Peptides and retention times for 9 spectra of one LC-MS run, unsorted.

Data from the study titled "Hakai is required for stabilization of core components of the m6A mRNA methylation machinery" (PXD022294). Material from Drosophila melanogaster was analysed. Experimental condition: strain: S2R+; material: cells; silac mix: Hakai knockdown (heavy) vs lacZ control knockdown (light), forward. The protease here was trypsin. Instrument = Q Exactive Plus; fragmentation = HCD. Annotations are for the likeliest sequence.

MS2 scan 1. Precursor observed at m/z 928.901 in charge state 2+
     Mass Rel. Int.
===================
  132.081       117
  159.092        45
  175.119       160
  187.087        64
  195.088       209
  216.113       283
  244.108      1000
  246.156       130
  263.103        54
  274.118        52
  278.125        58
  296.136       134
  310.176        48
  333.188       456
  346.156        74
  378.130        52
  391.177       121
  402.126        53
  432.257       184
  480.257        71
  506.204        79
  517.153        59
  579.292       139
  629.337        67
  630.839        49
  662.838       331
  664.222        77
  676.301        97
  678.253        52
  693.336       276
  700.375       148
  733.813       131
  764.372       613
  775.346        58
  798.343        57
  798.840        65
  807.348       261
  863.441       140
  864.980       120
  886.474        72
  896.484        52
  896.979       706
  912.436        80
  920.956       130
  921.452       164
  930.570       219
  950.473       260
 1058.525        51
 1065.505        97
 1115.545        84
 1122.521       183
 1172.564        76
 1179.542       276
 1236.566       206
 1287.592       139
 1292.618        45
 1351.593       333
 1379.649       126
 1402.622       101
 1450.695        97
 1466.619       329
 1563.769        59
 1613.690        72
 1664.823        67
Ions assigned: 244.108 (b2); 764.372 (y7); 333.188 (y3); 1351.593 (y14); 1466.619 (y15); 216.113 (a2); 693.336 (y6); 1179.542 (y12); 807.348 (y16(2+)); 950.473 (y9); 1236.566 (y13); 432.257 (y4); 1122.521 (y11); 175.119 (y1); 700.375 (y7-64); 863.441 (y8); 1287.592 (y14-64); 579.292 (y5); 733.813 (y15(2+)); 246.156 (y2); 391.177 (b3); 1402.622 (y15-64); 676.301 (y14(2+)); 1065.505 (y10); 1115.545 (y12-64); 506.204 (b4); 1172.564 (y13-64); 1613.690 (y16); 886.474 (y9-64); 629.337 (y6-64); 798.840 (y16-17(2+)); 775.346 (y16-64(2+)); 798.343 (y16-18(2+)); 263.103 (int FD); 678.253 (b6); 378.130 (int FDN[Deamidated]); 1058.525 (y11-64); 159.092 (immonium W)
First choice: GWFDN[Deamidated]GGGDSVANM[Oxidation]VSAR, 0.99
Recorded at 99.0 min

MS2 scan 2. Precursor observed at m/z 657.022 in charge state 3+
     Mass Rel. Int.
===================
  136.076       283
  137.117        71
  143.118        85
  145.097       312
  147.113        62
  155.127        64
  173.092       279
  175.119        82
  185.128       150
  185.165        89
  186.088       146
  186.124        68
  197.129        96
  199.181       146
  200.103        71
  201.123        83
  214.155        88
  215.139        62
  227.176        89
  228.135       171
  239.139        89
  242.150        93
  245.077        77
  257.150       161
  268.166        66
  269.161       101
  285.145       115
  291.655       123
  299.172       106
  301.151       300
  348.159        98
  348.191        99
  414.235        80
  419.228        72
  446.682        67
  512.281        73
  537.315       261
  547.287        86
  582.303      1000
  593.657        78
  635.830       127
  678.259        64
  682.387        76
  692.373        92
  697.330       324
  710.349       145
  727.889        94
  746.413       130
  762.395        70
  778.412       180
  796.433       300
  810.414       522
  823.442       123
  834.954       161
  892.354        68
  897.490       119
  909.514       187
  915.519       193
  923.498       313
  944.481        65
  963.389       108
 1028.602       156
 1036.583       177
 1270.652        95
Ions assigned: 582.303 (y4); 810.414 (y6); 697.330 (y5); 923.498 (y7); 145.097 (a2); 301.151 (b3); 136.076 (immonium Y); 173.092 (b2); 778.412 (y13(2+)); 1036.583 (y8); 834.954 (y14(2+)); 185.128 (y1); 199.181 (int LL-28); 746.413 (y13-64(2+)); 635.830 (y10(2+)); 291.655 (y4(2+)); 348.191 (y2); 348.159 (int LSM[Oxidation]); 197.129 (int LT-18); 1270.652 (y10); 727.889 (y12(2+)); 242.150 (int QL); 692.373 (y11(2+)); 227.176 (int LL); 214.155 (int QL-28); 201.123 (int LS); 414.235 (b4); 200.103 (int AQ); 215.139 (int LT)
First choice: TAQLTALSM[Oxidation]LLLDPHYR[Label:13C(6)15N(4)], 0.99
Recorded at 145.4 min

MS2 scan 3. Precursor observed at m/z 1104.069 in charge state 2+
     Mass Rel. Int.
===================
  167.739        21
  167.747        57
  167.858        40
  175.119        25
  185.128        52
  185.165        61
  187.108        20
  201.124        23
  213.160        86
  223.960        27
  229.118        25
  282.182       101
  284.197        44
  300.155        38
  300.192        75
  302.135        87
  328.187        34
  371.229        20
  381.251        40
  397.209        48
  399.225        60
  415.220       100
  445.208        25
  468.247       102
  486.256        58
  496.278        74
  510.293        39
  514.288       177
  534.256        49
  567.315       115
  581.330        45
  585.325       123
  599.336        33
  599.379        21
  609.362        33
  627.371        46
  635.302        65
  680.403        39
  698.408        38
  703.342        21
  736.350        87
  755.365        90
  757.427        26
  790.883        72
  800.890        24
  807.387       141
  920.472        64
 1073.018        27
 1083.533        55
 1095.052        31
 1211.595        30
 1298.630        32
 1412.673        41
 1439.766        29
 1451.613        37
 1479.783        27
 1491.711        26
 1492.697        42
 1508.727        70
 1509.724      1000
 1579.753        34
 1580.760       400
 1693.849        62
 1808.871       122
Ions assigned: 1509.724 (y13); 1580.760 (y14); 514.288 (b5); 807.387 (y7); 1808.871 (y16); 282.182 (b3-18); 415.220 (int ISVD); 755.365 (y13(2+)); 302.135 (int SVD); 736.350 (y6); 213.160 (b2); 300.192 (b3); 496.278 (b5-18); 790.883 (y14(2+)); 635.302 (y5); 920.472 (y8); 1693.849 (y15); 185.165 (a2); 399.225 (int VDIA); 1083.533 (y9); 185.128 (y1); 534.256 (y4); 397.209 (int DIAP); 627.371 (b6); 1492.697 (y13-17); 1412.673 (y12); 381.251 (b4-18); 680.403 (b7-18); 300.155 (y2); 698.408 (b7); 328.187 (int VDI); 609.362 (b6-18); 1298.630 (y11); 1095.052 (prec-18(2+)); 1211.595 (y10); 1491.711 (y13-18); 229.118 (int DI); 201.124 (int IS); 703.342 (int PNSQYI); 599.379 (a6); 187.108 (int SV)
First choice: VISVDIAPNSQYIATTSFDR[Label:13C(6)15N(4)], 0.99
Recorded at 122.9 min

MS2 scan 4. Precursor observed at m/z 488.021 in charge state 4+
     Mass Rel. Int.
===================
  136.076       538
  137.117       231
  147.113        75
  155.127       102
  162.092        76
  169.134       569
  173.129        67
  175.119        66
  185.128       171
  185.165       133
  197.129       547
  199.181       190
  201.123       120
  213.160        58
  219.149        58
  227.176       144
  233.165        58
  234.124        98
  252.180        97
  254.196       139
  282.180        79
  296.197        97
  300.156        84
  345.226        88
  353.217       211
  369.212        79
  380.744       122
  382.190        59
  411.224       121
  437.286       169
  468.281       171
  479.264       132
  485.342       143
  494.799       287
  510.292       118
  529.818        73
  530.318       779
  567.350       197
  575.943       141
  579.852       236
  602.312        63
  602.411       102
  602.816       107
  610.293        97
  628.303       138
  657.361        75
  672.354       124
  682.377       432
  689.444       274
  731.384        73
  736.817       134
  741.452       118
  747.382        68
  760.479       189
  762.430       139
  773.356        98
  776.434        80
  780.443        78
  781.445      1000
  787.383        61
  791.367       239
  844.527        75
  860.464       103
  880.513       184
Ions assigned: 530.318 (y10(2+)); 136.076 (immonium Y); 494.799 (y9(2+)); 689.444 (y6); 791.367 (b7); 579.852 (y11(2+)); 353.217 (y3); 760.479 (y7); 185.128 (y1); 437.286 (y8(2+)); 762.430 (y14(2+)); 628.303 (b6); 380.744 (y7(2+)); 602.411 (y5); 773.356 (b7-18); 610.293 (b6-18); 345.226 (y6(2+)); 300.156 (int ADL)
First choice: SSDK[Label:13C(6)15N(2)]TTYVADLASLK[Label:13C(6)15N(2)]PAR[Label:13C(6)15N(4)], 0.99
Recorded at 78.8 min

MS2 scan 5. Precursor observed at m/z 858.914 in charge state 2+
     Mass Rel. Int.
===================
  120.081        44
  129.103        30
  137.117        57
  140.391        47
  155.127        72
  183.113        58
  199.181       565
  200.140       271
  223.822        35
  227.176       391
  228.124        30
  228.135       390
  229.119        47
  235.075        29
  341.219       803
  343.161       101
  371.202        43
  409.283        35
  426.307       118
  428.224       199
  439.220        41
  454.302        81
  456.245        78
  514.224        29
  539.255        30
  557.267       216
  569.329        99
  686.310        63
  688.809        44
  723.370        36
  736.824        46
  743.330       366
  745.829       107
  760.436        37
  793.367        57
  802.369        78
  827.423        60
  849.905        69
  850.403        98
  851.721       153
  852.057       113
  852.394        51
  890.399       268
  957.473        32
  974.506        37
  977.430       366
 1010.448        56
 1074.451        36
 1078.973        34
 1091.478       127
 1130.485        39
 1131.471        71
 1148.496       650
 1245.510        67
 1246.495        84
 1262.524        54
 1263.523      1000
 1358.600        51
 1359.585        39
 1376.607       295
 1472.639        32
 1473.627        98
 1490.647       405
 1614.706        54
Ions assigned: 1263.523 (y12); 341.219 (b3); 1148.496 (y11); 199.181 (a2); 1490.647 (y14); 227.176 (b2); 228.135 (int LN); 977.430 (y9); 743.330 (y7); 1376.607 (y13); 200.140 (int LN-28); 890.399 (y8); 557.267 (y5); 428.224 (y4); 1091.478 (y10); 426.307 (a4); 745.829 (y14(2+)); 343.161 (int NLD); 569.329 (b5); 1473.627 (y14-17); 850.403 (prec-17(2+)); 1246.495 (y12-17); 454.302 (b4); 802.369 (y15(2+)); 456.245 (int LNLD); 155.127 (y1); 1131.471 (y11-17); 849.905 (prec-18(2+)); 1245.510 (y12-18); 686.310 (y6); 827.423 (b8); 793.367 (y15-18(2+)); 137.117 (y1-18); 1358.600 (y13-18); 229.119 (int LD); 736.824 (y14-18(2+)); 688.809 (y13(2+)); 120.081 (immonium F); 371.202 (y3); 1359.585 (y13-17); 1130.485 (y11-18); 723.370 (b7-17); 1074.451 (y10-17); 1472.639 (y14-18); 957.473 (b9-17); 539.255 (y5-18)
First choice: ILNLDGNSFGEEGSEK[Label:13C(6)15N(2)], 0.99
Recorded at 88.2 min

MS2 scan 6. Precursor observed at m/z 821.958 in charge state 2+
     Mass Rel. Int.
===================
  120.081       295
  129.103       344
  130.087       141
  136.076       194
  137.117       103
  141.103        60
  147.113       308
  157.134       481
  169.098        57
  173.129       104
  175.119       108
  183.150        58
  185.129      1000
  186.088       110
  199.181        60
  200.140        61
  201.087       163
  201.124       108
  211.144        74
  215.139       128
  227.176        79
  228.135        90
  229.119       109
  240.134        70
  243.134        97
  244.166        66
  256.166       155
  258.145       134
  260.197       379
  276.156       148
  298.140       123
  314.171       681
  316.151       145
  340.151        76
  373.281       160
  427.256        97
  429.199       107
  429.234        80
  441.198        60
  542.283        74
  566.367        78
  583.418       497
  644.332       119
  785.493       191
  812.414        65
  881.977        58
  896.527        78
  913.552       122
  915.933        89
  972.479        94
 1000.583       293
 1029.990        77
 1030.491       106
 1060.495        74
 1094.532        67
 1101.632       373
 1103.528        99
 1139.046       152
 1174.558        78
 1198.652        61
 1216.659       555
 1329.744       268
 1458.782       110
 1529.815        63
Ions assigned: 185.129 (b2); 314.171 (b3); 1216.659 (y10); 583.418 (y5); 157.134 (a2); 260.197 (y2); 1101.632 (y9); 129.103 (y1-18); 147.113 (y1); 1000.583 (y8); 1329.744 (y11); 785.493 (y6); 201.087 (int AE); 373.281 (y3); 130.087 (y1-17); 215.139 (int EL-28); 913.552 (y7); 1458.782 (y12); 229.119 (int LD); 201.124 (int LD-28); 429.199 (int AELD); 243.134 (int EL); 427.256 (b4); 227.176 (int LL); 896.527 (y7-17); 542.283 (b5); 211.144 (int PL); 1060.495 (b9); 1529.815 (y13); 1198.652 (y10-18); 199.181 (int LL-28); 183.150 (int PL-28)
First choice: IAELDTSQW[Oxidation]PLLLK, 0.90
Recorded at 135.9 min

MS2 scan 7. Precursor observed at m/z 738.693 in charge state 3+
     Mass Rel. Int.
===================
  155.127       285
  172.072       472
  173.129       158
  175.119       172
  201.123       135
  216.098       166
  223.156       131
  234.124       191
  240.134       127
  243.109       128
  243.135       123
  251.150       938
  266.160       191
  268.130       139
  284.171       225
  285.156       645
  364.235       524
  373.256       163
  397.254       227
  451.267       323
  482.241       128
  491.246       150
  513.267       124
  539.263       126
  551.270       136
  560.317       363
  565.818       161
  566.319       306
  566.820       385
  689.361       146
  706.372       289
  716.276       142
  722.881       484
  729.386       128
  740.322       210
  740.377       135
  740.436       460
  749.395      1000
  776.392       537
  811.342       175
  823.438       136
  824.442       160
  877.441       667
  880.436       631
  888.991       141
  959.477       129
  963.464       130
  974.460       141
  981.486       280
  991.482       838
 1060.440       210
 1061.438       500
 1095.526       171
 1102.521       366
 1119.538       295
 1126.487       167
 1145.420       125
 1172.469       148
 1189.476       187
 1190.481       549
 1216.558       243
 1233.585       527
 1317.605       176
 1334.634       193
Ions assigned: 749.395 (b7); 251.150 (b2); 991.482 (y8); 877.441 (y7); 880.436 (b8); 776.392 (y6); 1233.585 (y10); 364.235 (b3); 1102.521 (y9-17); 560.317 (y4); 451.267 (b4); 1119.538 (y9); 155.127 (y1); 981.486 (b9); 1216.558 (y10-17); 397.254 (y3); 284.171 (y2); 1334.634 (y11); 266.160 (y2-18); 1317.605 (y11-17); 1095.526 (b10); 216.098 (int TN); 173.129 (int IS-28); 491.246 (b9(2+)); 689.361 (y5); 974.460 (y8-17); 551.270 (y9-18(2+)); 201.123 (int IS); 223.156 (a2); 963.464 (b9-18); 482.241 (b9-18(2+)); 243.109 (int NQ); 539.263 (b10-18(2+)); 243.135 (int LE)
First choice: LHISPSNMTNQNTSEYLEK[Label:13C(6)15N(2)], 0.99
Recorded at 77.2 min

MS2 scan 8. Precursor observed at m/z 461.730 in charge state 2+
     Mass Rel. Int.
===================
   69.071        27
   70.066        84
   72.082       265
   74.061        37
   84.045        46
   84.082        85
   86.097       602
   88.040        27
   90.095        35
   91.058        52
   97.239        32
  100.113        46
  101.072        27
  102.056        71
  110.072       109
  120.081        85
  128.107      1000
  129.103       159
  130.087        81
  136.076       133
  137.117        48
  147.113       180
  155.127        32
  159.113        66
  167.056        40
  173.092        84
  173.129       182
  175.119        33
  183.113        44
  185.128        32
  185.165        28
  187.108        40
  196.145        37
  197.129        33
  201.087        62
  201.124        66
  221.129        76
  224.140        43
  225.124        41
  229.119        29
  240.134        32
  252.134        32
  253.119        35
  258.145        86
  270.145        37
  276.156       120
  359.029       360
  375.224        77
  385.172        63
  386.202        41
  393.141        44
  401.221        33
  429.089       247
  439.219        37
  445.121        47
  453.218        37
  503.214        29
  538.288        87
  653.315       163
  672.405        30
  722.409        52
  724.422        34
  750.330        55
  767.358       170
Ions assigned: 128.107 (a1); 86.097 (immonium L/I); 72.082 (immonium V); 147.113 (y1); 767.358 (y6); 653.315 (y5); 129.103 (y1-18); 136.076 (immonium Y); 276.156 (y2); 538.288 (y4); 258.145 (y2-18); 84.082 (immonium K-17); 130.087 (y1-17); 375.224 (y3); 102.056 (immonium E); 201.124 (int VE-28); 385.172 (b3); 750.330 (y6-17); 84.045 (immonium E-18); 393.141 (int NDY); 453.218 (prec-17(2+)); 270.145 (b2); 253.119 (b2-17); 252.134 (b2-18); 229.119 (int VE); 88.040 (immonium D)
First choice: [Acetyl]-INDYVEK, 0.85
Recorded at 52.4 min

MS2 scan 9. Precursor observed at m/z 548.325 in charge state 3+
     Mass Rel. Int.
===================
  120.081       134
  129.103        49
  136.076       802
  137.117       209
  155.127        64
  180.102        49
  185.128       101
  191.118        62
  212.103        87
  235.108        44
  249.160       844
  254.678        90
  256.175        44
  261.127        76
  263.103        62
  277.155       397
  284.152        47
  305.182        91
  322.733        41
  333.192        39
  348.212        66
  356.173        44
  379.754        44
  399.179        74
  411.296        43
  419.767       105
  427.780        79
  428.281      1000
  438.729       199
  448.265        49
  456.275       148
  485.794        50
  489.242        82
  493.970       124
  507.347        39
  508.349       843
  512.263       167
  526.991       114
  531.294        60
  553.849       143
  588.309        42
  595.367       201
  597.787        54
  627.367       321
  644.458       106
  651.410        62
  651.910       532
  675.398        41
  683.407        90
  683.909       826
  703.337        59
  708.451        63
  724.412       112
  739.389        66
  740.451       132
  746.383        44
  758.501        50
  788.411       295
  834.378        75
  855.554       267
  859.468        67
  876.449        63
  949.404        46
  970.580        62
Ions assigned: 428.281 (y7(2+)); 249.160 (a2); 508.349 (y4); 683.909 (y11(2+)); 136.076 (immonium Y); 651.910 (y11-64(2+)); 277.155 (b2); 627.367 (y10(2+)); 788.411 (b6); 855.554 (y7); 595.367 (y10-64(2+)); 512.263 (int IM[Oxidation]K[Label:13C(6)15N(2)]D); 456.275 (y11(3+)); 553.849 (y9(2+)); 740.451 (y12(2+)); 493.970 (y12(3+)); 526.991 (prec-64(3+)); 724.412 (b6-64); 644.458 (y5); 419.767 (y7-17(2+)); 185.128 (y1); 254.678 (y4(2+)); 212.103 (int PN); 261.127 (int IM[Oxidation]); 399.179 (int M[Oxidation]K[Label:13C(6)15N(2)]D); 348.212 (int PNK[Label:13C(6)15N(2)]); 708.451 (y12-64(2+)); 970.580 (y8); 758.501 (y6); 485.794 (y8(2+)); 284.152 (int M[Oxidation]K[Label:13C(6)15N(2)]); 379.754 (y6(2+)); 411.296 (y3); 322.733 (y5(2+)); 675.398 (y11-17(2+))
First choice: YLIM[Oxidation]K[Label:13C(6)15N(2)]DPNK[Label:13C(6)15N(2)]PIIR[Label:13C(6)15N(4)], 0.99
Recorded at 51.0 min